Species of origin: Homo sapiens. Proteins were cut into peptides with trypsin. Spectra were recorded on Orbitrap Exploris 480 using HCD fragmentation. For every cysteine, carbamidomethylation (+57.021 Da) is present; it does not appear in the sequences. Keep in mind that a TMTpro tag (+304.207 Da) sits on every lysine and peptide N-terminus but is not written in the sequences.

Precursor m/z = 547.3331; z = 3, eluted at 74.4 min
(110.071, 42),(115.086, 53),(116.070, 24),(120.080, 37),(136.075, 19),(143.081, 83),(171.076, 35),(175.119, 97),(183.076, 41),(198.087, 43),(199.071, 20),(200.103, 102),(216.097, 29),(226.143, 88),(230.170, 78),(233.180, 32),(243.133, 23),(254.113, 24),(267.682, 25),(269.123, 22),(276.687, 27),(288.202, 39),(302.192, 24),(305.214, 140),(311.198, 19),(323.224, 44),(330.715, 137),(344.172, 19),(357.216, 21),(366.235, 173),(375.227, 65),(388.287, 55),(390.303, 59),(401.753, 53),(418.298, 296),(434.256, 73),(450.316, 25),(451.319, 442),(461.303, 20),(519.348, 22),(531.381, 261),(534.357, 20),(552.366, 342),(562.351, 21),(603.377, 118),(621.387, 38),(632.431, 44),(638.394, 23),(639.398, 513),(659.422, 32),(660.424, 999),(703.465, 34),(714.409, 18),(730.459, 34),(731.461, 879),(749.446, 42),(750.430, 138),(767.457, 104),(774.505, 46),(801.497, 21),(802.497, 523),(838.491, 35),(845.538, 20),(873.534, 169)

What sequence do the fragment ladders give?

The uncharged mass of the precursor at m/z 547.3331 (3+) is 1638.977 Da.

The y series goes from the C-terminus, and its starting value is water plus a proton (19.018):
y1 451.319: +432.301 = K(+304.21)
y2 552.366: +101.047 = T
y3 639.398: +87.032 = S
y4 767.457: +128.059 = Q
y5 838.491: +71.034 = A
Remainder from the last y ion to MH+: 801.49 = a gap, not read here

b ions read from the N-terminal end; the starting point is a proton (1.007):
b1 418.298: +417.291 = L/I with the terminal +304.21
b2 531.381: +113.083 = L/I
b3 660.424: +129.043 = E
b4 731.461: +71.037 = A
b5 802.497: +71.036 = A
b6 873.534: +71.037 = A

The spectrum matches LLEAAAQSTK, whose calculated mass is 1638.980 Da. The ladders do not distinguish L from I.

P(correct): 99%
Annotated peaks:
m/z 115.086: internal-AA-CO
m/z 143.081: internal-AA
m/z 198.087: internal-QS-H2O
m/z 200.103: internal-AQ
m/z 216.097: internal-QS
m/z 243.133: internal-LE
m/z 267.682: y2-H2O(2+)
m/z 276.687: y2(2+)
m/z 305.214: intact tag
m/z 311.198: y3-H2O(2+)
m/z 375.227: y4-H2O(2+)
m/z 390.303: a1
m/z 418.298: b1
m/z 451.319: y1
m/z 531.381: b2
m/z 534.357: y2-H2O
m/z 552.366: y2
m/z 621.387: y3-H2O
m/z 632.431: a3
m/z 639.398: y3
m/z 660.424: b3
m/z 703.465: a4
m/z 731.461: b4
m/z 749.446: y4-H2O
m/z 750.430: y4-NH3
m/z 767.457: y4
m/z 774.505: a5
m/z 802.497: b5
m/z 838.491: y5
m/z 845.538: a6
m/z 873.534: b6